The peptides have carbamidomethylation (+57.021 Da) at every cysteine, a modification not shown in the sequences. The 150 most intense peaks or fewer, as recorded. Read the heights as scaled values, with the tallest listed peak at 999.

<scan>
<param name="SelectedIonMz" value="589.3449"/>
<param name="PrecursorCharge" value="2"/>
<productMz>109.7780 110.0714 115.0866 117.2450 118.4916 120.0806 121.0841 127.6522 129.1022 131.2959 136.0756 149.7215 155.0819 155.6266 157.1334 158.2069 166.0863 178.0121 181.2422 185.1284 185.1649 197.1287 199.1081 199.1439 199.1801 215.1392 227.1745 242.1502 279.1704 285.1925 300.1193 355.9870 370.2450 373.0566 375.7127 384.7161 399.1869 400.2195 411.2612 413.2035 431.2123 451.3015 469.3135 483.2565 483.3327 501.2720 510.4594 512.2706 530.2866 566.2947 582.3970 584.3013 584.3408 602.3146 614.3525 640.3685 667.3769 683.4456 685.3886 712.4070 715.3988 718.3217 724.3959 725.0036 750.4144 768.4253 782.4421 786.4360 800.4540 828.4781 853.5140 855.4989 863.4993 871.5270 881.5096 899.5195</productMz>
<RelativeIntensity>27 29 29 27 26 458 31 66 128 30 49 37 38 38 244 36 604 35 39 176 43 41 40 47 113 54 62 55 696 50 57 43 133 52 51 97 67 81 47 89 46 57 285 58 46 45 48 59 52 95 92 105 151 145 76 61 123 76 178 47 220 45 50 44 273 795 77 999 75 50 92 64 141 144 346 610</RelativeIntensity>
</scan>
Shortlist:
#1 ALGKVDTTILF, 0.99
Mods: none | Share of listed intensity explained: 67% | Precursor neutral mass: 1176.675 Da | Termini: one end was not made by the enzyme
Matched peaks: 166.0863 is y1, 279.1704 is y2, 185.1284 is b2, 242.1502 is b3, 370.2450 is b4, 469.3135 is b5, 584.3408 is b6, 685.3886 is b7, 786.4360 is b8, 899.5195 is b9, 451.3015 is b5-H2O, 667.3769 is b7-H2O, 768.4253 is b8-H2O, 384.7161 is b8-H2O++, 881.5096 is b9-H2O, 157.1334 is a2, 871.5270 is a9, 197.1287 is TI-H2O internal, 199.1801 is IL-CO internal, 215.1392 is TI internal, 227.1745 is IL internal, 285.1925 is GKV internal, 400.2195 is GKVD internal, 431.2123 is DTTI internal, 120.0806 is imm F, 121.0841 is imm F isotope

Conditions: The specimen is from Caenorhabditis elegans. The proteins were cleaved with chymotrypsin.